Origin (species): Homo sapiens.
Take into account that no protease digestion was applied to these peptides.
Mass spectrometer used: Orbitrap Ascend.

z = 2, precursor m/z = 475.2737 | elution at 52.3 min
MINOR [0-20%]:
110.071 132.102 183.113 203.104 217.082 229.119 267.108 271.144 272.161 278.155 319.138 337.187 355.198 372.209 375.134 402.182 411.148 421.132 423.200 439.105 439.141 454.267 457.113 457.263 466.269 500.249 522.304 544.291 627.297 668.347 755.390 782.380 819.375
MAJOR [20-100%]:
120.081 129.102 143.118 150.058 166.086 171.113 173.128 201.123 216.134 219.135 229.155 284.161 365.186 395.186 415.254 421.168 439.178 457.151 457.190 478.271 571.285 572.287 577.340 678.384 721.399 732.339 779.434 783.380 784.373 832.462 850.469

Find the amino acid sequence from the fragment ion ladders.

The precursor has m/z 475.2737 and charge 2+, which gives a neutral mass of 948.533 Da.

y fragments, read from the C-terminus, starting with one water and one proton (19.018):
y1 150.058: +131.040 = M
y2 278.155: +128.097 = K
y3 365.186: +87.031 = S
y4 478.271: +113.085 = L/I
y5 577.340: +99.069 = V
y6 678.384: +101.044 = T
y7 779.434: +101.050 = T
y8 850.469: +71.035 = A
Last y ion to whole peptide (MH+): 99.07 = V

b series, read from the N-terminus, beginning at a proton (1.007):
b2 171.113: +170.106 = tentatively A + V, or G + L/I, order unknown
b3 272.161: +101.048 = T

The matching peptide is VATTVISKM; 948.531 Da is its calculated mass. The mass differences alone cannot distinguish L from I.

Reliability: 99%
Explained peaks: a2 143.118; y1 150.058; b2 171.113; b3 272.161; y2 278.155; b4-H2O 355.198; y3 365.186; internal TTVI 415.254; b5-H2O 454.267; p-H2O^2 466.269; y4 478.271; y5 577.340; y6 678.384; y7 779.434; y8-H2O 832.462; y8 850.469